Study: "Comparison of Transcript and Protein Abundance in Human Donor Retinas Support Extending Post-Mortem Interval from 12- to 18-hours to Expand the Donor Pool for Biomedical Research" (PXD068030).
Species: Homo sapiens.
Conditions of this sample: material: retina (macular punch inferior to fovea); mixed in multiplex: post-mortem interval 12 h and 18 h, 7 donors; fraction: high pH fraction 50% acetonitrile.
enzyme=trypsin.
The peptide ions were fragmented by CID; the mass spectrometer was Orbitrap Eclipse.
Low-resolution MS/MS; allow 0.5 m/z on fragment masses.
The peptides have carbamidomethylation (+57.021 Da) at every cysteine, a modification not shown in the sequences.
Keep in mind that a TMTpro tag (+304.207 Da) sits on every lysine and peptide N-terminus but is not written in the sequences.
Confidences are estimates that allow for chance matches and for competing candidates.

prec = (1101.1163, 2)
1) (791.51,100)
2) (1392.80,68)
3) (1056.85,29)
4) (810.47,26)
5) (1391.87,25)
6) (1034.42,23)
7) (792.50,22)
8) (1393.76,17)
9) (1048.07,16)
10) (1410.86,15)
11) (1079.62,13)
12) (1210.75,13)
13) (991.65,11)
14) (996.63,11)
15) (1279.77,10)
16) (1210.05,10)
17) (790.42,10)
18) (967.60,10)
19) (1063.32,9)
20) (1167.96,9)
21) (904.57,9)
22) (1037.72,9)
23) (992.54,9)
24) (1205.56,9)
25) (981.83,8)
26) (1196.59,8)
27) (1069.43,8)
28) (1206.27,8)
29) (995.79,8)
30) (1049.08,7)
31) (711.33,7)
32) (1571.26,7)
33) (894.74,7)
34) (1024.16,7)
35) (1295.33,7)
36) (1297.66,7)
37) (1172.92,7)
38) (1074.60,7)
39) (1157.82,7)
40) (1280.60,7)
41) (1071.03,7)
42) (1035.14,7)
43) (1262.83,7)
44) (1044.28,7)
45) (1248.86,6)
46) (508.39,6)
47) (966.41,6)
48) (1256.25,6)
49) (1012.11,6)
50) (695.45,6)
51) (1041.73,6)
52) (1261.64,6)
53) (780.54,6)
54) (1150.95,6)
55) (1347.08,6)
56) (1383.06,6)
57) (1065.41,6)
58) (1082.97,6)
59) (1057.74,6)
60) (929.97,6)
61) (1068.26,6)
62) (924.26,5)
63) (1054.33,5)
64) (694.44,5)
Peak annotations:
508.39	y2 +GK
694.44	y3 +W
791.51	y4 +P
904.57	y5 +I
991.65	y6 +S
1391.87	y9 +WLT
695.45	b3 +NYL
810.47	b4 +D
996.63	b5 +W
1210.75	b7 +LT
1297.66	b8 +S
1410.86	b9 +I
1074.60	y7-H2O
1279.77	b8-H2O
1392.80	b9-H2O
992.54	y6 13C
1280.60	b8-H2O 13C
Shortlist:
* NYLDWLTSIPWGK 99%
Formula: C93[13C]14H159N19[15N]4O26 | Error: +0.1 ppm | Intensity explained: 45% | Bond coverage: 8 of 12 | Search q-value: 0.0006 | Protein match: Lon protease homolog, mitochondrial (LONP1, P36776) | Position in protein: 460-472 | Observed mass: 2200.218 Da | Order not fixed by the main ion series: N1-L3, L6-T7, G12-K13